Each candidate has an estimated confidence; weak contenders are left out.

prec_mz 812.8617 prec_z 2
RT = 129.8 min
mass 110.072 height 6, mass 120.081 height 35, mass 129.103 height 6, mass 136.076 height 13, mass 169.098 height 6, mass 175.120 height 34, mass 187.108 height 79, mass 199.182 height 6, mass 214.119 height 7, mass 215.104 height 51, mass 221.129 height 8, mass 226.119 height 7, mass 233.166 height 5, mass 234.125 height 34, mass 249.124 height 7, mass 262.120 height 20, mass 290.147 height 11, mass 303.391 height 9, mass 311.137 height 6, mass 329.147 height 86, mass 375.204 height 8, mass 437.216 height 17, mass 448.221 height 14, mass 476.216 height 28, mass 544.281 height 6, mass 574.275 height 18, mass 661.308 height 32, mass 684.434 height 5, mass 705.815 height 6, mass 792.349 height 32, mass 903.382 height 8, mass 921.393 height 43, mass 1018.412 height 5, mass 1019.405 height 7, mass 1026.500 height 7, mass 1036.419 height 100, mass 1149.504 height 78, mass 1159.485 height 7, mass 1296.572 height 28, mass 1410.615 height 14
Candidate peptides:
1. DVNFLDEMSHFDR (near certain, 99%)
Chemical formula: C70H101N19O24S
Error: +6.2 ppm
Bonds covered: 11 of 12
From protein: Catalase (Cat, P17336)
Neutral mass: 1623.709 Da
Residues the ladder does not order: D1-V2
Annotated peaks: y1 (175.12), y2 (290.15), y3 (437.22), y4 (574.28), y5 (661.31), y6 (792.35), y7 (921.39), y8 (1036.42), y9 (1149.50), y10 (1296.57), y11 (1410.62), y11++ (705.82), b2 (215.10), b3 (329.15), b4 (476.22), y7-H2O (903.38), y8-H2O (1018.41), b3-H2O (311.14), a2 (187.11), a4 (448.22), int. VN (214.12), int. NF-CO (234.13), int. NF (262.12), int. NFL (375.20), H immonium (110.07), F immonium (120.08)

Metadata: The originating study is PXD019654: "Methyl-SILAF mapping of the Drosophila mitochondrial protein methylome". Source organism: Drosophila melanogaster. The peptides result from digestion with trypsin. Ions fragmented via HCD.